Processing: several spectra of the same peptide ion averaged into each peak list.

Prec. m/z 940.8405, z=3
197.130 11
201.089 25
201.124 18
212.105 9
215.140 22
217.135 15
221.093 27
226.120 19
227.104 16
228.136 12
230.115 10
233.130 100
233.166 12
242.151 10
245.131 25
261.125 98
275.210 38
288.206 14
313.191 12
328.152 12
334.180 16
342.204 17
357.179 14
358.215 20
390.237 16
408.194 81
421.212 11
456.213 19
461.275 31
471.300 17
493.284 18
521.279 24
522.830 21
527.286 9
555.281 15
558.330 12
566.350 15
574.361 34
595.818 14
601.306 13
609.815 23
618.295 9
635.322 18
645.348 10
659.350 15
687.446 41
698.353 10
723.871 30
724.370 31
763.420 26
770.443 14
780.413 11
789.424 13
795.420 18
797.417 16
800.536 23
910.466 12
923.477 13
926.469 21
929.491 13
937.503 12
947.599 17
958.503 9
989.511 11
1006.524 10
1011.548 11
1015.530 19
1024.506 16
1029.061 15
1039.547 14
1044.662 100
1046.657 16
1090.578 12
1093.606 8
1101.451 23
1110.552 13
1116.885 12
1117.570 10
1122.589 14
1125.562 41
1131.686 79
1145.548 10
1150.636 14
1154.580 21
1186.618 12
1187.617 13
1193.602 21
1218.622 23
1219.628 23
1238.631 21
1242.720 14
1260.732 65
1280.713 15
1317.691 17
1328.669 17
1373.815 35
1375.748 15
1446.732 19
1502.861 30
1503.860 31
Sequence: PYFIN[+0.9840]KPETGAVELESPFILLADKK (99%)
PTMs: deamidation on N5
Chemical formula: C133H206N28O39
Explained intensity: 56%
Cleavages seen: 16 of 24
Order taken from the database: P1-Y2, N5-K6, P7-V12
Fragment annotation:
275.210	y2 +KK
390.237	y3 +D
461.275	y4 +A
574.361	y5 +L
687.446	y6 +L
800.536	y7 +I
947.599	y8 +F
1044.662	y9 +P
522.830	y9(2+)
1131.686	y10 +S
566.350	y10(2+)
1260.732	y11 +E
1373.815	y12 +L
1502.861	y13 +E
1029.061	y19(2+)
1150.636	y21(2+) +N[+0.9840]K
1280.713	y23(2+) +FI
261.125	b2 +PY
408.194	b3 +F
521.279	b4 +I
724.370	b13(2+)
1242.720	y11-18
618.295	b5-18
601.306	b11-18(2+)
233.130	a2
493.284	a4
212.105	TGA-18 internal
217.135	PF-28 internal
227.104	PE internal
228.136	GAV internal
230.115	TGA internal
245.131	PF internal
328.152	PET internal
342.204	VEL internal
357.179	GAVE internal
358.215	PFI internal
456.213	PETGA internal
471.300	PFIL internal
555.281	PETGAV internal
1503.860	y13 13C

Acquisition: Taxonomy: Escherichia coli. MS/MS fragmentation: HCD.